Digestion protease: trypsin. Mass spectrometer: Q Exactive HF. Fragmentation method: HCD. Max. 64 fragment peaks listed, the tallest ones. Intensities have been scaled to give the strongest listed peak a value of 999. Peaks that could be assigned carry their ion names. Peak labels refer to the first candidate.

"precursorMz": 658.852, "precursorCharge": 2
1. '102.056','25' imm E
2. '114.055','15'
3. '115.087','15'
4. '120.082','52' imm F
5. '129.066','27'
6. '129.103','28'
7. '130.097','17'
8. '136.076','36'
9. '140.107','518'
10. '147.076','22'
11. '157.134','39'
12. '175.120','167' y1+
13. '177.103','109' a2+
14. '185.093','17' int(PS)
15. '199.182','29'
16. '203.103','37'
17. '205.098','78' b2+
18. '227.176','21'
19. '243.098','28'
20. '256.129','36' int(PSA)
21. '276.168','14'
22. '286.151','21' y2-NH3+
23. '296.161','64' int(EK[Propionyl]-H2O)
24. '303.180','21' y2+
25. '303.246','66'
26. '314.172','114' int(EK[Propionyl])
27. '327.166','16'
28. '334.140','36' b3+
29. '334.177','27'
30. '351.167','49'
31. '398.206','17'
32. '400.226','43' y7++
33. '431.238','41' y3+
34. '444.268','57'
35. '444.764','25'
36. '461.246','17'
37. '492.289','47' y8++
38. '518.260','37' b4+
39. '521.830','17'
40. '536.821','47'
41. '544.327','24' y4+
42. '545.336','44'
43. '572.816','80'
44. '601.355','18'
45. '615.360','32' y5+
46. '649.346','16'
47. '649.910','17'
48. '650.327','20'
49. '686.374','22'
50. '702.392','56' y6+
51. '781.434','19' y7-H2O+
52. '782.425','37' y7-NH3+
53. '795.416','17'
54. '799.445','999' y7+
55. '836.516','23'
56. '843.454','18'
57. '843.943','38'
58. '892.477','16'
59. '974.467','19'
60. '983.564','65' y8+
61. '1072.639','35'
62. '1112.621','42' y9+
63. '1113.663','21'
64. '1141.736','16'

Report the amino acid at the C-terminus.
Arginine, written R.

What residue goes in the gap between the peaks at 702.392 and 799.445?
The observed gap, 97.053, agrees with the residue mass of proline (P), 97.053.

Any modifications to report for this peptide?
Yes, this peptide carries propionylation on K4.

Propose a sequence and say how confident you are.
GFEK[Propionyl]PSAIQQR
Chance of being right: 90%
Close rivals: n/a

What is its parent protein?
Eukaryotic initiation factor 4A-I (EIF4A1, P60842), residues 51 to 61 (other genes whose proteins hold it: 2).

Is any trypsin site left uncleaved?
Zero missed sites.

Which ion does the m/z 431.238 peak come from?
Assignment for m/z 431.238: y3+, i.e. the last 3 residues (QQR), charge 1+.